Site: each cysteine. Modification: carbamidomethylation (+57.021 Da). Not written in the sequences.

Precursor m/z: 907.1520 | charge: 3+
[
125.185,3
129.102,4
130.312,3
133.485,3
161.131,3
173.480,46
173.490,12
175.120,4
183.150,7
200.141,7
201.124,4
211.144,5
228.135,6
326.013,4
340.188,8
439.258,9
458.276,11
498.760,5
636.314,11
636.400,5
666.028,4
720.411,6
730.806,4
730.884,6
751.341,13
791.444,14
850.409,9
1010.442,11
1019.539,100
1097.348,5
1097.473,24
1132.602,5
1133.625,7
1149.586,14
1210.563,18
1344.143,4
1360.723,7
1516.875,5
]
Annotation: 175.120 y1, 183.150 internal-IP-CO, 200.141 a2, 211.144 internal-IP, 228.135 b2, 340.188 internal-PIE, 439.258 internal-PIEV, 458.276 y4, 720.411 y6, 791.444 y7, 1019.539 y9, 1149.586 b10, 1360.723 y12
First choice: NLGDQWHKGIPIEVIPMAYVPVSR
Est. probability: 0.90
Modified residues: none
Molecular formula: C125H195N33O33S
Cleavages seen: 8 of 23
Protein: Ribose-5-phosphate isomerase (RPIA, P49247)
Organism: Homo sapiens
Order not shown by the fragments: N1-L2, G3-I10, P11-I12, E13-I15, P16-M17, Y19-V20, P21-S23

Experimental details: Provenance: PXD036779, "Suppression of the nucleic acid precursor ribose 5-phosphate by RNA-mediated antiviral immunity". Material from Homo sapiens was analysed. Protease used: trypsin. Instrument | Orbitrap Fusion.